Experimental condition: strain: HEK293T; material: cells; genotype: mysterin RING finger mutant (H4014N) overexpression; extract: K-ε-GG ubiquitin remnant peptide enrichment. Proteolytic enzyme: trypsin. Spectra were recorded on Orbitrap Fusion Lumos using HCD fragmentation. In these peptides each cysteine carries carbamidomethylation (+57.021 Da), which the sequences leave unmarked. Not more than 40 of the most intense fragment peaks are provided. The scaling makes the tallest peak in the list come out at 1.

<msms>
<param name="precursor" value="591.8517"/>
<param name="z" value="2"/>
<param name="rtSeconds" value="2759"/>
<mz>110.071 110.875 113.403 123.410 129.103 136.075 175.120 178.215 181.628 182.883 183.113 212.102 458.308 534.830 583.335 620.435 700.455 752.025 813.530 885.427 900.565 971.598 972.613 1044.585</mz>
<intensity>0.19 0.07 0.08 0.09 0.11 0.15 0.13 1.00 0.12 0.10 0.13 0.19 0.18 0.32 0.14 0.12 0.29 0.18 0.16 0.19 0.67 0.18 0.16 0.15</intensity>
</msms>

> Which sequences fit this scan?
  NPASLK[+114.0429]IVAR, 0.99

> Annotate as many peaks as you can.
175.120 y1, 212.102 b2, 458.308 y4, 534.830 y9++, 583.335 precursor-NH3++, 700.455 y5, 813.530 y6, 900.565 y7, 971.598 y8

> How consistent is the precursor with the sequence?
The m/z calculates to 591.8513, so the error is +0.7 ppm.